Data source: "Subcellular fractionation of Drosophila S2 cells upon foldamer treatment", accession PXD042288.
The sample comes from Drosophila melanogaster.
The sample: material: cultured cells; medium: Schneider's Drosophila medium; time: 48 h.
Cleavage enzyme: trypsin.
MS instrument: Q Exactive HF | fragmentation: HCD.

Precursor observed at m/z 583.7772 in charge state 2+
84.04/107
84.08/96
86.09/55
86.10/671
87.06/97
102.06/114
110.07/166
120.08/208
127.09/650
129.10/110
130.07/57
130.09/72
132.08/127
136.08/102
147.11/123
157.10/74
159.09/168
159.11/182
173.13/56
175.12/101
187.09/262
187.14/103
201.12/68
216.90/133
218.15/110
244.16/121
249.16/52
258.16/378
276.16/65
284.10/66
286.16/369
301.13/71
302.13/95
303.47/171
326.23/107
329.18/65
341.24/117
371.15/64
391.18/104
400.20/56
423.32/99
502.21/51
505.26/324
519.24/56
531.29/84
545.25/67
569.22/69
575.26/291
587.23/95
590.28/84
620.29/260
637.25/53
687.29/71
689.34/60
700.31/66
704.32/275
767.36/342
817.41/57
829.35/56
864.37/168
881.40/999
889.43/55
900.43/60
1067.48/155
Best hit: VWNFDGTEAK [0.99]
Modifications: none; Theoretical neutral mass: 1165.5404 Da; Mass error: -0.5 ppm; Source protein: Periodic tryptophan protein 1 homolog (nclb, A1Z8D0); Position in protein: 394-403; Organism: Drosophila melanogaster; Order taken from the database: G6-E8
Annotation:
84.04: imm(E-H2O)
84.08: imm(K-NH3)
87.06: imm(N)
102.06: imm(E)
120.08: imm(F)
129.10: y1-H2O
130.09: y1-NH3
147.11: y1
159.09: imm(W)
201.12: y2-NH3
218.15: y2
258.16: a2
286.16: b2
301.13: internal-WN
302.13: y6-NH3 2+
329.18: y3-H2O
400.20: b3
505.26: y5
575.26: p-NH3 2+
620.29: y6
767.36: y7
864.37: y8-NH3
881.40: y8
1067.48: y9